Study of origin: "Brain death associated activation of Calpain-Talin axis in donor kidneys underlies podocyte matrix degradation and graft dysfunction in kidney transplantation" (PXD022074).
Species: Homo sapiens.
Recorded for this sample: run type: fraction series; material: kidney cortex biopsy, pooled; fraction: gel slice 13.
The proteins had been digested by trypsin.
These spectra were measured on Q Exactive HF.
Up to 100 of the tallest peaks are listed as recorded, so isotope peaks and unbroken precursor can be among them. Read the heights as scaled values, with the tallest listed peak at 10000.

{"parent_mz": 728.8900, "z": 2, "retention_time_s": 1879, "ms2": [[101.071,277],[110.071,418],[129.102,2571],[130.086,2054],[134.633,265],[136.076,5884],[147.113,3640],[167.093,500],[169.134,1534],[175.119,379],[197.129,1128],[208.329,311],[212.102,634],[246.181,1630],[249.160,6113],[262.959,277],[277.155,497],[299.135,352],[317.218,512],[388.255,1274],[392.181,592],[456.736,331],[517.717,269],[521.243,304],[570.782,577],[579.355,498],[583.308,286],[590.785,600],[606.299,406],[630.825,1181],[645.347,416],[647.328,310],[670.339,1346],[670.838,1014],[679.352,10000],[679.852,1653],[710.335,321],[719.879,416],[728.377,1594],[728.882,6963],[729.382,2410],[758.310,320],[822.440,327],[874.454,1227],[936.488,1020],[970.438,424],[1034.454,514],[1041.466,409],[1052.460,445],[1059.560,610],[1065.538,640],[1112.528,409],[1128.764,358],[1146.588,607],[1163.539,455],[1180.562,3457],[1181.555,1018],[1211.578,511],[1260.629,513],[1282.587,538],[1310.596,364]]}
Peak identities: y13^2 = 679.35, precursor^2 = 728.88, y1 = 147.11, y1-H2O = 129.10, precursor^2 isotope = 729.38, y1-NH3 = 130.09, y13^2 isotope = 679.85, y2 = 246.18, a2 = 169.13, y13-H2O^2 = 670.34, y4 = 388.26, y8 = 874.45, y12^2 = 630.83, b2 = 197.13, y13-H2O^2 isotope = 670.84, int. PN = 212.10, y10 = 1059.56, y11 = 1146.59, b11^2 = 570.78, y12 = 1260.63, y3 = 317.22, b12 = 1211.58, precursor-H2O^2 = 719.88, b12^2 = 606.30, int. PNS = 299.14
Suggested sequence: VPNSGKDEIEAAVK
Estimated probability: 90%
Lower-ranked matches: none in contention
PTMs: none; Molecular formula: C62H105N17O23; Calculated mass: 1455.7569 Da; Precursor mass error: +5.8 ppm; Cleavages seen: 9 of 13; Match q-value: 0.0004; Organism: Homo sapiens; Order taken from the database: G5-K6, D7-E10
Further peaks fit a co-eluting peptide: YIDENQDRYIK (2+), giving b2 = 277.16, b3 = 392.18, y7 = 936.49, b8 = 1034.45, y8 = 1065.54, y9 = 1180.56, b10 = 1310.60